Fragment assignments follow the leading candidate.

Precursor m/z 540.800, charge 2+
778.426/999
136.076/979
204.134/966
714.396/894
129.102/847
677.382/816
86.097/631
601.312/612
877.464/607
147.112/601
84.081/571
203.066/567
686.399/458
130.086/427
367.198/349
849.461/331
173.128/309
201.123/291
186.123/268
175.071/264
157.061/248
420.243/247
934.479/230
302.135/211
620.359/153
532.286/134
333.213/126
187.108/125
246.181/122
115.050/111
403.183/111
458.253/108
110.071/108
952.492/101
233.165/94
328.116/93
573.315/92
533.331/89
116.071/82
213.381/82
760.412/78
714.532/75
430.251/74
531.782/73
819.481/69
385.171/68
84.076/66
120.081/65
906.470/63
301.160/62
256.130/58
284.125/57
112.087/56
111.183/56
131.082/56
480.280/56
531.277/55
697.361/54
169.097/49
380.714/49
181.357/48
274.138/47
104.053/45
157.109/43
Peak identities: {"y1 +K": 147.112, "y2 +G": 204.134, "y3 +Y": 367.198, "y4 +L": 480.280, "b4": 458.253, "b5 +E(me)": 601.312, "b5^2": 301.160, "b6 +L": 714.396, "b7 +Y": 877.464, "b8 +G": 934.479, "y1-18": 129.102, "y1-17": 130.086, "y2-18": 186.123, "y2-17": 187.108, "y8-18": 906.470, "a5": 573.315, "a6": 686.399, "a7": 849.461, "p-17^2": 532.286, "imm(K-17)": 84.081, "imm(L/I)": 86.097, "imm(M)": 104.053, "imm(R-17)": 112.087, "imm(Y)": 136.076}
Best match: RVMAE(me)LYGK [90%]
Modifications: methylation on E5; Formula: C48H81N13O13S; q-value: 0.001; From protein: Pyruvate dehydrogenase E1 component subunit alpha (pdhA, A0ABU7IYK9); Location: 82-90; Order taken from the database: R1-A4

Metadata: Material from Maribacter sp. MAR_2009_72 was analysed. Sample conditions: strain: MAR_2009_72 (DSM 29384); material: cells; medium: HaHa_100V with 0.3 g/L casamino acids; treatment: galactose; dose: 2 g/L; time: harvest at OD600 0.25. The proteins were cleaved with trypsin. For these measurements the instrument was Q Exactive HF and fragmentation was done by HCD.